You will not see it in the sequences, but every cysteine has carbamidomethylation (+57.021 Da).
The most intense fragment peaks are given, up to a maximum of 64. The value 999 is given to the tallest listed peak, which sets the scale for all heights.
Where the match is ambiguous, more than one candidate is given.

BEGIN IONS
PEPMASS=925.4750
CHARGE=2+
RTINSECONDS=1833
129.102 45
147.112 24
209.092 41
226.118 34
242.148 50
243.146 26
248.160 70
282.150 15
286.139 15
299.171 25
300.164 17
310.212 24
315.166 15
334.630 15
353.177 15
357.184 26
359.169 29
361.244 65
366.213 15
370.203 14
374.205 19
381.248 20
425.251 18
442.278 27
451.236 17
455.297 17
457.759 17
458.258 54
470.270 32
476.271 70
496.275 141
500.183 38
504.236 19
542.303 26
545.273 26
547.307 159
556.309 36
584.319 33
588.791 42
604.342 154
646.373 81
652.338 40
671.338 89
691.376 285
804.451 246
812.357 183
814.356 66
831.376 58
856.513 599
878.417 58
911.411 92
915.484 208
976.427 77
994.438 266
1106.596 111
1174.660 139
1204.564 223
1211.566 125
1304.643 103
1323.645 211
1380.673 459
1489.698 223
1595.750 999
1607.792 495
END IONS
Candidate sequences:
1. NKGGLGGCSYPLVADITK, 0.99
Formula: C80H132N22O26S
Monoisotopic mass: 1848.9404 Da
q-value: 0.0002
Protein match: Peroxiredoxin (PPAR00522_LOCUS22015, A0A7S0YR55)
Order taken from the database: N1-K2, P11-L12
Peaks accounted for: {"y(1)+": 147.11, "y(2)+": 248.16, "y(3)+": 361.24, "y(4)+": 476.27, "y(5)+": 547.31, "y(6)+": 646.37, "y(8)+": 856.51, "y(10)+": 1106.60, "y(12)+": 1323.65, "y(13)+": 1380.67, "y(16)+": 1607.79, "b(2)+": 243.15, "b(3)+": 300.16, "b(4)+": 357.18, "b(5)+": 470.27, "b(7)+": 584.32, "b(9)+": 831.38, "b(10)+": 994.44, "b(12)+": 1204.56, "b(13)++": 652.34, "b(15)+": 1489.70, "y(1)-H2O+": 129.10, "y(4)-H2O+": 458.26, "b(2)-NH3+": 226.12, "b(9)-NH3+": 814.36, "b(10)-H2O+": 976.43, "a(5)+": 442.28, "VAD internal": 286.14, "PLV internal": 310.21, "YPL internal": 374.21, "PLVA internal": 381.25, "PLVAD internal": 496.28}

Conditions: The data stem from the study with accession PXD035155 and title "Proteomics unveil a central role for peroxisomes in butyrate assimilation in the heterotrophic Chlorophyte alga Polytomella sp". The biological source of the sample is Polytomella sp. SAG 198.80. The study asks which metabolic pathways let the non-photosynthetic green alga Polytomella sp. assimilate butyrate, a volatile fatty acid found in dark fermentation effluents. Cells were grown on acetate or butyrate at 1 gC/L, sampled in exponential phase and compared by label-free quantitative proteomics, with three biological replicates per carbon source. The sample: strain: SAG 198.80; material: cells; medium: HBP medium with butyrate (1 gC/L); time: exponential growth phase. Proteins were proteolysed with trypsin. Run on Q Exactive HF.